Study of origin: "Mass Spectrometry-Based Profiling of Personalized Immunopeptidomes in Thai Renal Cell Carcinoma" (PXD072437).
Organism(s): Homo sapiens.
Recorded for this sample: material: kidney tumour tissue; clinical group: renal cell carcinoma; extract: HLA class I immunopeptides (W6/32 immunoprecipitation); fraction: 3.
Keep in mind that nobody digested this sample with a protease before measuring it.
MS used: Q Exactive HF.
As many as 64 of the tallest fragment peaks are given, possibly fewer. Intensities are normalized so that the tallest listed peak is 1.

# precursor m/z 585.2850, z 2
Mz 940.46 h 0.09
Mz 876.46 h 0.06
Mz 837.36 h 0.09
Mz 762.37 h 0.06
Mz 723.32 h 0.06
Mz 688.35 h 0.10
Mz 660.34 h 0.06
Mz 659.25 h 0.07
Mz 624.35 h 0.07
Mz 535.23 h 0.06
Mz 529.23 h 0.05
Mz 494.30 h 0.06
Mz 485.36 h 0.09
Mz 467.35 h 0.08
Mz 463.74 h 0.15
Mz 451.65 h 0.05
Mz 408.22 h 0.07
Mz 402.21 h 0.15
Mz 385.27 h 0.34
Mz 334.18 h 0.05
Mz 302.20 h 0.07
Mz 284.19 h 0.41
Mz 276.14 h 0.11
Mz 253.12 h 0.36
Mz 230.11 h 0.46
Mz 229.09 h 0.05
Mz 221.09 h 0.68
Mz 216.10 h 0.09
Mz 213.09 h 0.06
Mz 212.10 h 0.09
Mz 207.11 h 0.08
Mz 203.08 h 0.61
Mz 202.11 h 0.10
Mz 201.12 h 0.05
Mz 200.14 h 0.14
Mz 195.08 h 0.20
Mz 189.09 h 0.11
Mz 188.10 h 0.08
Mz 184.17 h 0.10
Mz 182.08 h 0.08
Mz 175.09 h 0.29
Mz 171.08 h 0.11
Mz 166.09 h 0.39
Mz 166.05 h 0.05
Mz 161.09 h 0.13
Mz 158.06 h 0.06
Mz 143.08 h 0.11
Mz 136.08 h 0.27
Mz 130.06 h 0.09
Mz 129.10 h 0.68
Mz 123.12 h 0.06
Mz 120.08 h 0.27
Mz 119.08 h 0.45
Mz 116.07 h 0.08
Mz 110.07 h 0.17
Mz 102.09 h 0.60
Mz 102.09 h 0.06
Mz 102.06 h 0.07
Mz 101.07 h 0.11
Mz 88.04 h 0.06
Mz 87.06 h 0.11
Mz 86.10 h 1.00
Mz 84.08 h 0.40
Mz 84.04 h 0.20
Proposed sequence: TQNNAM(ox)KISF 99%
Molecular formula: C49H80N14O17S
Mass error: +0.7 ppm
Share of listed intensity explained: 33%
Backbone bonds with an ion: 5 of 9
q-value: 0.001
Source protein: U1 small nuclear ribonucleoprotein A (SNRPA, P09012)
Protein positions: 270-279
Order not fixed by the main ion series: T1-Q2, N3-A5, K7-I8
Peak labels: {"86.10": "immonium L/I", "230.11": "b2", "84.08": "immonium K-NH3", "166.09": "y1", "253.12": "y2", "120.08": "immonium F", "84.04": "immonium Q-NH3", "101.07": "immonium Q", "87.06": "immonium N", "940.46": "y8", "212.10": "b2-H2O", "659.25": "b6-NH3", "213.09": "b2-NH3", "494.30": "y4", "876.46": "y8-CH4SO", "529.23": "b5"}